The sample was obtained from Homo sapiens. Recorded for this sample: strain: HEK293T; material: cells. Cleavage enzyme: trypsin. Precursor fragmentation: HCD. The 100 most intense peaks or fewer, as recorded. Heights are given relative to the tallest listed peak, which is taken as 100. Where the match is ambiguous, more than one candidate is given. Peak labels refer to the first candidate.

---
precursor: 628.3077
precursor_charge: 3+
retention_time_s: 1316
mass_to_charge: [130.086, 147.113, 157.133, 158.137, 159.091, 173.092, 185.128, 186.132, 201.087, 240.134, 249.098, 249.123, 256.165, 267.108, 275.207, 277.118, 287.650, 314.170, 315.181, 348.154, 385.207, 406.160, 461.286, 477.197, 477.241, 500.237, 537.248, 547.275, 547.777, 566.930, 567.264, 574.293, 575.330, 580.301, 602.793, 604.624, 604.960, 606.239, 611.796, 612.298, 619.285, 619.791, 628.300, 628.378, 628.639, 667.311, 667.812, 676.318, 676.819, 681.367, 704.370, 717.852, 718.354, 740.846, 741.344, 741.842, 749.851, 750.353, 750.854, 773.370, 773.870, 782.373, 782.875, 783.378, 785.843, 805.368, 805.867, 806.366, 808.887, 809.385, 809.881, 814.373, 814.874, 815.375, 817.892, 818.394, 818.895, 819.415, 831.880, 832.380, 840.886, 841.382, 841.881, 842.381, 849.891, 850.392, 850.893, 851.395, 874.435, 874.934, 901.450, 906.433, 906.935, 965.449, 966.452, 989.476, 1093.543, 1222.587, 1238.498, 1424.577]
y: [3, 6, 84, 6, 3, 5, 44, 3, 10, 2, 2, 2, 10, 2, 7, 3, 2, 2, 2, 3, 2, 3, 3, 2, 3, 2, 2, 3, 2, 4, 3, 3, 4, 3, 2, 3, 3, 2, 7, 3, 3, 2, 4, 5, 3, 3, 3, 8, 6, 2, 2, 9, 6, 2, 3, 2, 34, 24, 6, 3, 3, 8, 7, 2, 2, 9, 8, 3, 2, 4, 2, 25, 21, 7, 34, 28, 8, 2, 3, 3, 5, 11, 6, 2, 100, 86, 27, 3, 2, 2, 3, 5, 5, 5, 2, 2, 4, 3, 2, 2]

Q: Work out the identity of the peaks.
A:
| m/z | ion |
|---|---|
| 147.113 | y(1)+ +K |
| 275.207 | y(2)+ +K |
| 461.286 | y(3)+ +W |
| 575.330 | y(4)+ +N |
| 704.370 | y(5)+ +E |
| 965.449 | y(7)+ +M(ox)N |
| 1093.543 | y(8)+ +K |
| 547.275 | y(8)++ |
| 1222.587 | y(9)+ +E |
| 611.796 | y(9)++ |
| 676.318 | y(10)++ +E |
| 749.851 | y(11)++ +F |
| 814.373 | y(12)++ +E |
| 849.891 | y(13)++ +A |
| 566.930 | y(13)+++ |
| 906.433 | y(14)++ +L |
| 604.624 | y(14)+++ |
| 185.128 | b(2)+ +AL |
| 256.165 | b(3)+ +A |
| 385.207 | b(4)+ +E |
| 130.086 | y(1)-NH3+ |
| 901.450 | y(7)-CH4SO+ |
| 602.793 | y(9)-H2O++ |
| 667.311 | y(10)-H2O++ |
| 717.852 | y(11)-CH4SO++ |
| 740.846 | y(11)-H2O++ |
| 741.344 | y(11)-NH3++ |
| 782.373 | y(12)-CH4SO++ |
| 805.368 | y(12)-H2O++ |
| 817.892 | y(13)-CH4SO++ |
| 840.886 | y(13)-H2O++ |
| 841.382 | y(13)-NH3++ |
| 874.435 | y(14)-CH4SO++ |
| 157.133 | a(2)+ |
| 628.300 | precursor+++ |
| 173.092 | internal AE-CO |
| 201.087 | internal AE |
| 249.123 | internal EF-CO |
| 277.118 | internal EF |
| 314.170 | internal LAE |
| 315.181 | internal WK |
| 348.154 | internal AEF |
| 406.160 | internal EFE |
| 477.197 | internal AEFE |
| 159.091 | imm W |
| 158.137 | a(2)+ isotope |
| 186.132 | b(2)+ isotope |
| 547.777 | y(8)++ isotope |
| 567.264 | y(13)+++ isotope |
| 604.960 | y(14)+++ isotope |
| 612.298 | y(9)++ isotope |
| 628.639 | precursor+++ isotope |
| 667.812 | y(10)-H2O++ isotope |
| 676.819 | y(10)++ isotope |
| 718.354 | y(11)-CH4SO++ isotope |
| 741.842 | y(11)-NH3++ isotope |
| 750.353 | y(11)++ isotope |
| 750.854 | y(11)++ 2nd isotope |
| 782.875 | y(12)-CH4SO++ isotope |
| 783.378 | y(12)-CH4SO++ 2nd isotope |
| 805.867 | y(12)-H2O++ isotope |
| 806.366 | y(12)-H2O++ 2nd isotope |
| 814.874 | y(12)++ isotope |
| 815.375 | y(12)++ 2nd isotope |
| 818.394 | y(13)-CH4SO++ isotope |
| 818.895 | y(13)-CH4SO++ 2nd isotope |
| 841.881 | y(13)-NH3++ isotope |
| 842.381 | y(13)-NH3++ 2nd isotope |
| 850.392 | y(13)++ isotope |
| 850.893 | y(13)++ 2nd isotope |
| 851.395 | y(13)++ 3rd isotope |
| 874.934 | y(14)-CH4SO++ isotope |
| 906.935 | y(14)++ isotope |
| 966.452 | y(7)+ isotope |

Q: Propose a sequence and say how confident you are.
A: ALAEFEEKM(ox)NENWKK
Conf.: near certain